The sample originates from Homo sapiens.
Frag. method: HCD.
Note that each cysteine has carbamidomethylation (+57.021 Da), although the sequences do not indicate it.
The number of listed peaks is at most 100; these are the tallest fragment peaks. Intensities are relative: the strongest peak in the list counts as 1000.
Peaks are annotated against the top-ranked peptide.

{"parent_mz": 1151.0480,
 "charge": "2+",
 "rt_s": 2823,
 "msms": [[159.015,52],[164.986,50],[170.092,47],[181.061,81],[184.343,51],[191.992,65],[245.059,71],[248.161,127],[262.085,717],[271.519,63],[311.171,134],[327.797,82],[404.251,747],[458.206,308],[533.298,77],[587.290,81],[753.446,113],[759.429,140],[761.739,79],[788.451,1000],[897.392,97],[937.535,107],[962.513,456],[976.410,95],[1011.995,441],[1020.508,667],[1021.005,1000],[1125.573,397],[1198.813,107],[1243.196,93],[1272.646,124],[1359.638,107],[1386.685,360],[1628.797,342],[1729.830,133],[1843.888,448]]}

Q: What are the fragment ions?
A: 248.161 -> y2+ +TK, 404.251 -> y4+ +GV, 788.451 -> y8+, 962.513 -> y10+ +SS, 1125.573 -> y11+ +Y, 1272.646 -> y12+ +F, 1386.685 -> y13+ +N, 1628.797 -> y15+ +NQ, 1729.830 -> y16+ +T, 1843.888 -> y17+ +N, 1020.508 -> y19++ +PV, 262.085 -> b2+ +NM[Oxidation], 458.206 -> b4+ +PV, 1011.995 -> y19-NH3++, 245.059 -> b2-NH3+, 897.392 -> b8-H2O+, 311.171 -> internal PVN, 1021.005 -> y19++ isotope

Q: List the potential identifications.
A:
1) NM[Oxidation]PVNTNQNFYSSPSTVGVTK 99%

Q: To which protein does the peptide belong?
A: SCY1-like protein 2 (SCYL2, Q6P3W7), residues 785 to 805.